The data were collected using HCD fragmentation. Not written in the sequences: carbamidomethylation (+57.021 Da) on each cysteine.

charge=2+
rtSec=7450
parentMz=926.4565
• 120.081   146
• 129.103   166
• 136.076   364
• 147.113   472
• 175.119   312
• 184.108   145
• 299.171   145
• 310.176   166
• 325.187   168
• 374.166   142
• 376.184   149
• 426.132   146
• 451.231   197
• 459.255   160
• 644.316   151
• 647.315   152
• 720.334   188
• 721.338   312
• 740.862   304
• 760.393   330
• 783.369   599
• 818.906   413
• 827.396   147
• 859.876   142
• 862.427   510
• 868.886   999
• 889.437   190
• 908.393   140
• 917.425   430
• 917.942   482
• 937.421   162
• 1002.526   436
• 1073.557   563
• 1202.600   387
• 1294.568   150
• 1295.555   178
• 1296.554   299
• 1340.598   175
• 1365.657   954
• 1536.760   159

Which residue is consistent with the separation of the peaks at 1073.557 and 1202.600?
The interval measures 129.043 and matches glutamate (E), residue mass 129.043.

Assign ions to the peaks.
147.113 y1 +K, 376.184 y3 +ND, 647.315 y5 +RD, 760.393 y6 +L, 889.437 y7 +E, 1002.526 y8 +L, 1073.557 y9 +A, 1202.600 y10 +E, 1365.657 y11 +Y, 818.906 y14(2+) +TGI, 862.427 y15(2+) +S, 374.166 b5, 129.103 y1-18, 917.942 precursor-17(2+), 136.076 imm(Y)

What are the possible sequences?
GASTGIYEALELRDNDK [99%]

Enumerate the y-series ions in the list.
y1, y3, y5, y6, y7, y8, y9, y10, y11, y14 and y15.